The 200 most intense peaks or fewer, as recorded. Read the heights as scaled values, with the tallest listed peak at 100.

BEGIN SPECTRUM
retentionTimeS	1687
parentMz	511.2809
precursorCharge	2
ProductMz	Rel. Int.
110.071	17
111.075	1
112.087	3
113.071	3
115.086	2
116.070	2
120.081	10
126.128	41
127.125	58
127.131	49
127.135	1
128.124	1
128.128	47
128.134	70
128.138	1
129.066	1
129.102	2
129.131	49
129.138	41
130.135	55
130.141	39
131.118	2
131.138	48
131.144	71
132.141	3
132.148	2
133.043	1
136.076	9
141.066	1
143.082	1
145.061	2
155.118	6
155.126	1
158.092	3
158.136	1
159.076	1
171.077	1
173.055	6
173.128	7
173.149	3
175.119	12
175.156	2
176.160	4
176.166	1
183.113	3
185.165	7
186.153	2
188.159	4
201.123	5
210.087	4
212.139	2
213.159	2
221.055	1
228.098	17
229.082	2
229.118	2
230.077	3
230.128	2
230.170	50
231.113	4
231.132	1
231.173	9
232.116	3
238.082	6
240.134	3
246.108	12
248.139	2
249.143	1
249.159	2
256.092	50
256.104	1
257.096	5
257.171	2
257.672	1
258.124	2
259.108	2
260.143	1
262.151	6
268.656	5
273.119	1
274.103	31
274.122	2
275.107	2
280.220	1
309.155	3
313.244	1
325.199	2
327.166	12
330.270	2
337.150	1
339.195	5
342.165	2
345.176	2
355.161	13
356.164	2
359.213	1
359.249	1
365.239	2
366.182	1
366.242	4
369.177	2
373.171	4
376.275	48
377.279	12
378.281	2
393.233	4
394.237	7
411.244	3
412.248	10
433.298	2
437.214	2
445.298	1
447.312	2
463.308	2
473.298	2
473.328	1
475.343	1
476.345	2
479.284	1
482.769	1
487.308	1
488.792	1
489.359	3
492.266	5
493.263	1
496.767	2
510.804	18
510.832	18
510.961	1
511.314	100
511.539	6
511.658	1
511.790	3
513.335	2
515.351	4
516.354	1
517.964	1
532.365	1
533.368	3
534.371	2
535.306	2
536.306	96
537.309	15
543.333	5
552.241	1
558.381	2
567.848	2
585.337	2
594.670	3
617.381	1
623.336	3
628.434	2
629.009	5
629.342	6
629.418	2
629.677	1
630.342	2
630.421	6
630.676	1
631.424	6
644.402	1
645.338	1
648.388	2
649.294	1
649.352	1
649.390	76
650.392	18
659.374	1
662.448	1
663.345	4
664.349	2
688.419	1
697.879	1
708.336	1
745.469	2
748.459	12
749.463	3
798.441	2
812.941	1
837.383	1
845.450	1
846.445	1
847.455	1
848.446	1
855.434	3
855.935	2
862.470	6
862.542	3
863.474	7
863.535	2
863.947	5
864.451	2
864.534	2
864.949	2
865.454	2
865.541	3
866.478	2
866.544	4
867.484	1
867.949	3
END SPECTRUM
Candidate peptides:
#1 DGTVLC(cam)K(tmt), probability 95%
Modifications: carbamidomethylation on C6 and a TMT 6/10/11-plex tag on K7
Calculated monoisotopic mass: 1020.5477 Da
Precursor mass error: -0.4 ppm
Matched intensity: 66%
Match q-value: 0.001
Neutral mass: 1020.547 Da
Order not fixed by the main ion series: D1-G2
Ions assigned: reporter (126.128), reporter (127.125), reporter (127.131), reporter (127.135), reporter (128.124), reporter (128.128), reporter (128.134), reporter (128.138), reporter (129.131), reporter (129.138), reporter (130.135), reporter (130.141), reporter (131.138), reporter (131.144), reporter iso1 (132.141), reporter iso1 (132.148), imm(C(cam)) (133.043), internal-GT-H2O (141.066), a2 (145.061), internal-GT (159.076), b2 (173.055), internal-TV-CO (173.128), internal-TV-H2O (183.113), internal-VL-CO (185.165), internal-TV (201.123), internal-VL (213.159), intact tag (230.170), intact tag iso1 (231.173), a3 (246.108), b3-H2O (256.092), b3-H2O iso1 (257.096), b3 (274.103), internal-LC(cam) (274.122), b3 iso1 (275.107), a4 (345.176), b4-H2O (355.161), b4-H2O iso1 (356.164), y1-NH3 (359.249), b4 (373.171), y1 (376.275), y1 iso1 (377.279), y1 iso2 (378.281), y2 (536.306), y2 iso1 (537.309), y3 (649.390), y3 iso1 (650.392), y4 (748.459), y4 iso1 (749.463)

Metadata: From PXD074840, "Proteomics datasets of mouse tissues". The sample originates from Mus musculus. The peptides come from proteins digested with trypsin. The instrument was Orbitrap Exploris 240, and the fragmentation method was HCD.